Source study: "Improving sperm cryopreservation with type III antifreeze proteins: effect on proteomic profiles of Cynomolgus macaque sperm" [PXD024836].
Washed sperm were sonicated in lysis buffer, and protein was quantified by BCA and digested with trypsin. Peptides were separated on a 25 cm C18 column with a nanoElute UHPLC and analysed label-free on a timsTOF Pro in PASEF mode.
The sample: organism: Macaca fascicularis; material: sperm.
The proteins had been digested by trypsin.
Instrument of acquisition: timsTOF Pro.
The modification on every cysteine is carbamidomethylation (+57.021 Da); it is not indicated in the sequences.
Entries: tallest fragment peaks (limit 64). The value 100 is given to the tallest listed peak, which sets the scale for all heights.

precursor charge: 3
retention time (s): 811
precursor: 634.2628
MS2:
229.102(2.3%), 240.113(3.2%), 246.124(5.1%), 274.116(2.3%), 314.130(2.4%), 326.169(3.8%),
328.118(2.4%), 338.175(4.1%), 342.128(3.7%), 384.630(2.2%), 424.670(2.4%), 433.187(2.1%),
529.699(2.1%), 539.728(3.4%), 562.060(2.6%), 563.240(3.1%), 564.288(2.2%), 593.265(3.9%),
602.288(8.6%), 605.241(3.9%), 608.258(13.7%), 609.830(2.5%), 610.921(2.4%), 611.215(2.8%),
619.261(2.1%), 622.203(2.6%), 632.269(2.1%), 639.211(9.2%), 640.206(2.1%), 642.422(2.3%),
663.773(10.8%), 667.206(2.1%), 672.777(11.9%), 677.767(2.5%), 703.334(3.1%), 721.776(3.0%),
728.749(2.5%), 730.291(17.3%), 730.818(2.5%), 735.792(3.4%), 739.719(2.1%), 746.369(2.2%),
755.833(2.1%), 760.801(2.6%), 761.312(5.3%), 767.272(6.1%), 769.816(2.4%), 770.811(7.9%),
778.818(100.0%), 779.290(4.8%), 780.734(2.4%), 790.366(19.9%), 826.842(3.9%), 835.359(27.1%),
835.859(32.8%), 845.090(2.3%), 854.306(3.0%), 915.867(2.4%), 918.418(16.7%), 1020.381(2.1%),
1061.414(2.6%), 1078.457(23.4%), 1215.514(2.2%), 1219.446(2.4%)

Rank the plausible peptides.
1. ACLPDEHCQSTTYYR (firm)

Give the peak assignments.
int(LPD) 326.17
y2 338.18
int(PDE) 342.13
y8^2 539.73
y4 602.29
y9^2 608.26
int(PDEHC) 639.21
y10-H2O^2 663.77
y10^2 672.78
y5 703.33
y11-NH3^2 721.78
y11^2 730.29
int(PDEHCQ) 767.27
y12-H2O^2 769.82
y12^2 778.82
y6 790.37
y13-NH3^2 826.84
y13^2 835.36
y13^2 isotope 835.86
y7 918.42
y8-NH3 1061.41
y8 1078.46
y9 1215.51